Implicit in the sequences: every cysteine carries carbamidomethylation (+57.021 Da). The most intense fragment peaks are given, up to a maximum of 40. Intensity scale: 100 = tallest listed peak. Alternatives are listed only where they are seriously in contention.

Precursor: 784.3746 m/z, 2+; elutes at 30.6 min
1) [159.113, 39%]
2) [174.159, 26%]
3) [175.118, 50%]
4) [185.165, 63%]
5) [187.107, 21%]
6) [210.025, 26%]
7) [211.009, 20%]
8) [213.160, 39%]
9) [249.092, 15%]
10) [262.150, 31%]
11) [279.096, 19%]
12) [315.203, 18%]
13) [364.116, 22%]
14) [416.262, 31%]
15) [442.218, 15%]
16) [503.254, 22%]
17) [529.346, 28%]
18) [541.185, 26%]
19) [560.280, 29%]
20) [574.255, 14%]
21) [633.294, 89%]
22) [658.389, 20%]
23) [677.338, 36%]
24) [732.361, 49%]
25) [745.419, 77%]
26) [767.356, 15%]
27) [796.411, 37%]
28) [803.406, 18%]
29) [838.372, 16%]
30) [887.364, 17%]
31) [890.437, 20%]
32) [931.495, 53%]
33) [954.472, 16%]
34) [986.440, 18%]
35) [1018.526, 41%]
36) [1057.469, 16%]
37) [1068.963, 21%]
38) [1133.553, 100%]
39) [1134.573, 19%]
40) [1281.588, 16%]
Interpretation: SVTM[+15.9949]DSWSEIQIR (confidence 0.99)
PTMs: oxidation on M4
Chemical formula: C66H106N18O24S
Calculated monoisotopic mass: 1566.7348 Da
Precursor error: -0.1 ppm
Bond coverage: 9 of 12
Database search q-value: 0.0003
Residues the ladder does not order: S1-V2, T3-M4, Q11-I12
Annotated peaks: 1133.553 [y9] | 745.419 [y6] | 931.495 [y7] | 175.118 [y1] | 1018.526 [y8] | 159.113 [a2] | 416.262 [y3] | 529.346 [y4] | 364.116 [TM[+15.9949]D internal] | 187.107 [b2] | 658.389 [y5]

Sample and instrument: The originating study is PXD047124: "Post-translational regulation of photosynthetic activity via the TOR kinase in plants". Organism(s): Nicotiana benthamiana. Conditions of this sample: material: leaf; treatment: biotin labelling; time: 30 min; extract: streptavidin enrichment of biotinylated proteins. The peptides result from digestion with trypsin. Fragmentation: HCD; instrument: Q Exactive.